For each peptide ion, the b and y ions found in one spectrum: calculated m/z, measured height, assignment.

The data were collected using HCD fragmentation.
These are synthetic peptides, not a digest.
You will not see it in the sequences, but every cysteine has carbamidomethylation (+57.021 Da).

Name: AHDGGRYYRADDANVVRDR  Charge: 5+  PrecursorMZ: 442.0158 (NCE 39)
175.1190	999	y1
209.1033	413	b2
223.6271	20	y3++
273.1613	41	y4++
290.1459	159	y2
322.6956	65	y5++
324.1302	42	b3
359.5055	15	b9+++
379.1725	21	b7++
379.7170	92	y6++
415.2356	590	y7++
429.5569	40	y11+++
446.2470	11	y3
459.8692	54	b12+++
472.7491	339	y8++
483.9113	114	y12+++
530.2625	150	y9++
538.2657	230	y13+++
545.3154	33	y4
565.7811	142	y10++
689.3002	24	b12++

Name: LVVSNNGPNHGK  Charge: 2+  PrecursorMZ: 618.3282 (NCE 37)
147.1128	620	y1
213.1598	999	b2
341.1932	295	y3
552.2889	214	y5
609.3104	439	y6
723.3533	234	y7
924.4282	668	y9
1023.4966	544	y10

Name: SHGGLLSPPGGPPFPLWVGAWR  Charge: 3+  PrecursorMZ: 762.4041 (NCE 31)
175.1190	93	y1
225.0982	221	b2
245.1321	46	y4++
282.1197	49	b3
326.6743	7	b7++
339.1411	72	b4
361.1983	59	y2
375.2007	45	b8++
423.7271	9	b9++
432.2354	31	y3
452.2252	224	b5
480.7485	57	b11++
489.2568	343	y4
492.7743	147	y8++
529.2749	158	b12++
565.3093	222	b6
566.3085	82	y9++
577.8013	115	b13++
588.3253	308	y5
614.8349	27	y10++
651.3355	80	b14++
652.3413	548	b7
663.3613	777	y11++
691.8720	17	y12++
699.8619	26	b15++
720.3828	9	y13++
749.3940	48	b8
756.4039	18	b16++
768.9092	73	y14++
774.4045	426	y6
817.4355	463	y15++
846.4468	7	b9
860.9515	8	y16++
887.4886	145	y7
898.9778	6	b18++
903.4683	39	b10
960.4897	343	b11
984.5414	999	y8
1057.5425	16	b12
1131.6099	117	y9
1228.6626	433	y10
1301.6637	89	b14
1325.7153	91	y11
1382.7368	27	y12
1439.7583	52	y13
1536.8110	89	y14